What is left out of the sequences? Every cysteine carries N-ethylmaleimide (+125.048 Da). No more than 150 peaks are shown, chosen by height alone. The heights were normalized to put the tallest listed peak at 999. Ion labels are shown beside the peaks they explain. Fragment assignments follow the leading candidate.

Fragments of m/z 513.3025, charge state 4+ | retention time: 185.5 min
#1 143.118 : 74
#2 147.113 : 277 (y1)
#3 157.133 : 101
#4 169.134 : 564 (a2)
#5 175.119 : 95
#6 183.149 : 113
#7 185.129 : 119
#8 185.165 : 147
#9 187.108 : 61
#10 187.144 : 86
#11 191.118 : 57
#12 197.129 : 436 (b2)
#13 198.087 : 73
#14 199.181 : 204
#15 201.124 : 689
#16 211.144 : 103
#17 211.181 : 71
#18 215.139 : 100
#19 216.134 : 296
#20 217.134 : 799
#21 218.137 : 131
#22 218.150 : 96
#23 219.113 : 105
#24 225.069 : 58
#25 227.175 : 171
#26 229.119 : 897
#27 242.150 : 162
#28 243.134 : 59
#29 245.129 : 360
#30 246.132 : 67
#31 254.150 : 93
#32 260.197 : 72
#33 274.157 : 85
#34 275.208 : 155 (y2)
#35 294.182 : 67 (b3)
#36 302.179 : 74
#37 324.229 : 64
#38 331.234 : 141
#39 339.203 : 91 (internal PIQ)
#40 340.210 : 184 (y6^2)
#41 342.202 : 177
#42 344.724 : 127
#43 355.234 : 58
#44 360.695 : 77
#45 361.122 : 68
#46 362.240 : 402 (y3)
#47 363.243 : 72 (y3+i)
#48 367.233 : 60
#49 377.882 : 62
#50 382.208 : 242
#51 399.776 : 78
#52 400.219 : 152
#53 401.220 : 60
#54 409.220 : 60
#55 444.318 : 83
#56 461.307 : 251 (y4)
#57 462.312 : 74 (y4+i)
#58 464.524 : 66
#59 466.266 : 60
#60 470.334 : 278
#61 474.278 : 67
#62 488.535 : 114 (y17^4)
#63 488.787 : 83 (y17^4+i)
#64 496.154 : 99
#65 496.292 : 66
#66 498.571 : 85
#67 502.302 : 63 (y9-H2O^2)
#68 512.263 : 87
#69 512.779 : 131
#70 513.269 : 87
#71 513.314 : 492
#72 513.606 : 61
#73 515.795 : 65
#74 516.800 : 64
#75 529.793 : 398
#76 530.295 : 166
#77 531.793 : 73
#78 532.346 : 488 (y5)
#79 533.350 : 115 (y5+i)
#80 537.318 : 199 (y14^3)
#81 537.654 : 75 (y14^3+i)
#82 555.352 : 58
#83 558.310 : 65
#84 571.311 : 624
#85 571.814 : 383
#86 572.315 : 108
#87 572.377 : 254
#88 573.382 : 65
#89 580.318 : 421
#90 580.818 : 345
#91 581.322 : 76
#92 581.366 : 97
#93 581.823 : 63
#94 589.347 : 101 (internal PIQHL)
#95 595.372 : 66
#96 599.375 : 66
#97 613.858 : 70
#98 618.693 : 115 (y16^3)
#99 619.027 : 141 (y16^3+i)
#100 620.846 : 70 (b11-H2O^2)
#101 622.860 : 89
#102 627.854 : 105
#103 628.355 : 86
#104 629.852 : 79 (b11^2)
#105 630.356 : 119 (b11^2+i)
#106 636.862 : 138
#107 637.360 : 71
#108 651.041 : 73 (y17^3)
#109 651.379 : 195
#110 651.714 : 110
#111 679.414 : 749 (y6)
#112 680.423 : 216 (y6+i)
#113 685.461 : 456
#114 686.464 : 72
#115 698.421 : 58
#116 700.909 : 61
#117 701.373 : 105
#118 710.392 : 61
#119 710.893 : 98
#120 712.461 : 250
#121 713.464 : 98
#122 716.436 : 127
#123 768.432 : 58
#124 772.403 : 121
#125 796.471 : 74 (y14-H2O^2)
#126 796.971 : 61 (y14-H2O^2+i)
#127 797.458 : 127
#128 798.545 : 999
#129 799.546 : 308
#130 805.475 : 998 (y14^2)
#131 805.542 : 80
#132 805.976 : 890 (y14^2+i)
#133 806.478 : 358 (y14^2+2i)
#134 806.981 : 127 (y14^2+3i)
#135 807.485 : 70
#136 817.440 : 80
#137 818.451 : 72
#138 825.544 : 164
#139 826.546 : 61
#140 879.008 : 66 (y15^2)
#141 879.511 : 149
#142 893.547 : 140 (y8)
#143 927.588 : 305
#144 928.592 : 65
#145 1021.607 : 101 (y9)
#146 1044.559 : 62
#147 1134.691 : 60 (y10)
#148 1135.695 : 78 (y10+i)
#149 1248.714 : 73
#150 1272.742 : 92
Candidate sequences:
1) VPPFPIQHLQTIFAVSKK [0.99]
Modifications: none | Molecular formula: C99H156N24O23 | Error: +1.6 ppm | Matched intensity: 32% | Cleavages seen: 14 of 17 | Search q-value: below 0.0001 | Organism: Drosophila melanogaster | Measured neutral mass: 2049.181 Da
Likely also present: VELLQLLAK (2+, m/z 513.83): 218.150 [y2], 229.119 [b2], 331.234 [y3], 342.202 [b3], 444.318 [y4], 572.377 [y5], 685.461 [y6], 798.545 [y7], 927.588 [y8]

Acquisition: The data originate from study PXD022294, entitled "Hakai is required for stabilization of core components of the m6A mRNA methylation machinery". Origin (species): Drosophila melanogaster. Experimental condition: strain: S2R+; material: cells; genotype: control knockdown (lacZ dsRNA). Protein digestion was performed with trypsin. Mass spectrometer Q Exactive Plus, fragmentation HCD.